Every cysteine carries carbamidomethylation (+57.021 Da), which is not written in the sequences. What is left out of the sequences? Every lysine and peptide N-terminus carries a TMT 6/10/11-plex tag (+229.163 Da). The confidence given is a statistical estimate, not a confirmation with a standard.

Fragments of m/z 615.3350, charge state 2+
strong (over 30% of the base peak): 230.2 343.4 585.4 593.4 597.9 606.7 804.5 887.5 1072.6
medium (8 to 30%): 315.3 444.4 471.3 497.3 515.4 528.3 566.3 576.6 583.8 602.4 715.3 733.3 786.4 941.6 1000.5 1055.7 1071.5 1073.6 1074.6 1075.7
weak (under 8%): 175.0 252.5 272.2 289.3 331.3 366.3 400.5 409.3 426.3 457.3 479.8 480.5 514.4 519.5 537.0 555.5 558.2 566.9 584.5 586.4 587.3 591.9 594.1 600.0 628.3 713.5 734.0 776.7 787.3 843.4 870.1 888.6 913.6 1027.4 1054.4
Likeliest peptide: ITASMAHNR
Match probability: 0.99
PTMs: only the fixed ones
Elemental formula: C48[13C]4H89N16[15N]O15S
Monoisotopic mass: 1228.6549 Da
Precursor error: +0.4 ppm
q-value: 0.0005
Residues the ladder does not order: none
Fragment annotation: {"606.7": "precursor-H2O++", "887.5": "y8+", "804.5": "b6+", "343.4": "b1+", "786.4": "y7+", "1055.7": "b8+", "528.3": "b8++", "315.3": "a1+", "471.3": "b7++", "715.3": "y6+", "444.4": "b2+", "733.3": "b5+", "602.4": "b4+", "515.4": "b3+", "941.6": "b7+", "497.3": "y4+ or b3-H2O+", "584.5": "b4-H2O+", "888.6": "y8+ M+1", "628.3": "y5+", "289.3": "y2+", "272.2": "y2-NH3+", "409.3": "y3-NH3+", "175.0": "y1+", "787.3": "y7+ M+1", "913.6": "a7+"}

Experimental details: Organisms in this study: Homo sapiens and Mus musculus. The study asks how the CTLH (GID) ubiquitin ligase complex, directed by YPEL5, eliminates RNA-regulatory proteins during late erythropoiesis. These runs are the 12 basic reversed-phase fractions of one TMT-multiplexed proteomics experiment on sorted blood reticulocytes, apparently comparing mice deficient in UBE2H or MAEA (CTLH pathway components) with controls. Conditions of this sample: material: sorted blood reticulocytes; method: TMT multiplexed, SPS-MS3 with FAIMS; fraction: BPRP fraction 11. Proteolysis was carried out with trypsin. The peptide ions were fragmented by CID. Fragment tolerance: 0.5 m/z.